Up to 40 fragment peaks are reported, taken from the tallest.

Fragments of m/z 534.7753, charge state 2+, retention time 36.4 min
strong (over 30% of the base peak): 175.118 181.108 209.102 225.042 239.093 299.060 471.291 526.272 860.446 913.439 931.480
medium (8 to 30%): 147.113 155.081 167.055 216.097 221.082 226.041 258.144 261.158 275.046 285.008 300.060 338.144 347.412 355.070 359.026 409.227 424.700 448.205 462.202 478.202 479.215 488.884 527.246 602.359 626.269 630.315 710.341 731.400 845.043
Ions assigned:
mz,ion
175.118,y_1
602.359,y_5
731.400,y_6
860.446,y_7
931.480,y_8
209.102,b_2
338.144,b_3
181.108,a_2
216.097,internal QS
Proposed peptide: HAEELQSVR (confidence 98%)
Mods: none | Chemical formula: C44H73N15O16 | Precursor error: +0.1 ppm | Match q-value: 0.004 | Observed mass: 1067.536 Da

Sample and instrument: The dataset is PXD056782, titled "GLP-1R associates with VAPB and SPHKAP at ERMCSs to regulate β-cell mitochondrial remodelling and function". The sample was obtained from Rattus norvegicus. Sample details: material: beta cell line (insulinoma cells); extract: anti-FLAG co-immunoprecipitate, on-bead tryptic digest. Digestion: trypsin. Data were collected with HCD fragmentation on Q Exactive.